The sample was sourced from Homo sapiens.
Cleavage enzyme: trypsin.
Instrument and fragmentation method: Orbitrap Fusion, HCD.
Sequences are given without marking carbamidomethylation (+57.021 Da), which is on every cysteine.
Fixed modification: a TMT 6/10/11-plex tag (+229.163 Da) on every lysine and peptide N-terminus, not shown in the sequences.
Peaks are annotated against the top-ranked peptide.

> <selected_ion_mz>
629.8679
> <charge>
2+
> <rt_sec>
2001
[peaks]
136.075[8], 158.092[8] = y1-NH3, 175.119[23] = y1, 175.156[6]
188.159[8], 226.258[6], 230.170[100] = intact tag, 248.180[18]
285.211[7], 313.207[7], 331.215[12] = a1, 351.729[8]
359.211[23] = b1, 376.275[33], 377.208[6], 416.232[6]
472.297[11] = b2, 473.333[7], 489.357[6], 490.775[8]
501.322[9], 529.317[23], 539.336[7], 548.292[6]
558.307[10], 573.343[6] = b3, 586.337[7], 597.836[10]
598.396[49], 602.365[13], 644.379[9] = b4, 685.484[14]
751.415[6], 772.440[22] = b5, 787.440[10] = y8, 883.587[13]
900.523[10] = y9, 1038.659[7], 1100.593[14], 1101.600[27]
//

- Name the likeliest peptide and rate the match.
  1) ELTAQIAAGR (prob. 99%)

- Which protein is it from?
  ATP-binding cassette sub-family F member 3 (ABCF3, Q9NUQ8), residues 270 to 279.

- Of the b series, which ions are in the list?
  b1, b2, b3, b4 and b5.

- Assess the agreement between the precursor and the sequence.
  Calculated m/z 629.8695 implies an error of -2.5 ppm.